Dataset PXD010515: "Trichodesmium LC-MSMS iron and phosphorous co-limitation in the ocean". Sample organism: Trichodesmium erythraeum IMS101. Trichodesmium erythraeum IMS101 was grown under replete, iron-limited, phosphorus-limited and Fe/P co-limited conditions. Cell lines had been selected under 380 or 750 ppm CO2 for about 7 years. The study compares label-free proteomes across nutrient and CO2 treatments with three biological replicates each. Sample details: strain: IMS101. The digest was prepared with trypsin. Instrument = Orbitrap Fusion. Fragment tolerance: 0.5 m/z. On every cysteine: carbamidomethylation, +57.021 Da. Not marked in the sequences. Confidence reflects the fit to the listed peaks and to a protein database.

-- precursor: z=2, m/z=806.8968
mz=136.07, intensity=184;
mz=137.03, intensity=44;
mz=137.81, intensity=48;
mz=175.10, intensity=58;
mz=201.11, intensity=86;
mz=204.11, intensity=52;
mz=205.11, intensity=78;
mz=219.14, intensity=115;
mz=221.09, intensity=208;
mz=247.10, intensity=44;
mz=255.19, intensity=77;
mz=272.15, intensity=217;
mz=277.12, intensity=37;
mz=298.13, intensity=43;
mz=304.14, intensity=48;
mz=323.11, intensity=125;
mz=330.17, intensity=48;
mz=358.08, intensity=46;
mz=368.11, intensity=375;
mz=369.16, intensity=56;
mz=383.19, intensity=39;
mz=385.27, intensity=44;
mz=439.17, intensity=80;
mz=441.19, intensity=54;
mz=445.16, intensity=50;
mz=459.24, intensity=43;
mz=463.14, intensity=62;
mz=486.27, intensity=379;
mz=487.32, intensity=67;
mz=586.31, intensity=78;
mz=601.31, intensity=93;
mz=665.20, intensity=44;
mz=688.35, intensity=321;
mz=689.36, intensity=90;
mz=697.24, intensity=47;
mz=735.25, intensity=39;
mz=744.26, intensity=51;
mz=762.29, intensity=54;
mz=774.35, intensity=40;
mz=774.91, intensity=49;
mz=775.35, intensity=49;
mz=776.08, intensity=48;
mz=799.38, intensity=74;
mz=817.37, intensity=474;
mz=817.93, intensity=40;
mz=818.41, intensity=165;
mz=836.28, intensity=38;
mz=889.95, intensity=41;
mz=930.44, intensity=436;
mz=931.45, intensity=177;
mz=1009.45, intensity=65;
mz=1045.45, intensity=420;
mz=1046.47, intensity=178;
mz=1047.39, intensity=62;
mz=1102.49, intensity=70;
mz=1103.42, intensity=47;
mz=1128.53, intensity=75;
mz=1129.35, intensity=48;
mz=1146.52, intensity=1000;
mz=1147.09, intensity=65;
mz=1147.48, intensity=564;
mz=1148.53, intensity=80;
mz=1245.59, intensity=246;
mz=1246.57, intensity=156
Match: YGFVTDIESDTIPR
Match probability: 99%
Modified residues: none
Chemical formula: C72H109N17O25
Mass error: +0.6 ppm
Matched intensity: 65%
Backbone bonds with an ion: 12 of 13
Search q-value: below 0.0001
Species: Trichodesmium erythraeum
Residues whose order the peaks leave open: Y1-G2
Explained peaks: 175.10 = y1, 221.09 = b2, 255.19 = y2-NH3, 272.15 = y2, 368.11 = b3, 369.16 = b3 M+1, 385.27 = y3, 439.17 = a4, 486.27 = y4, 487.32 = y4 M+1, 601.31 = y5, 665.20 = b6-H2O, 688.35 = y6, 689.36 = y6 M+1, 799.38 = y7-H2O, 817.37 = y7, 930.44 = y8, 931.45 = y8 M+1, 1045.45 = y9, 1046.47 = y9 M+1, 1128.53 = y10-H2O, 1129.35 = y10-H2O M+1, 1146.52 = y10, 1245.59 = y11, 1246.57 = y11 M+1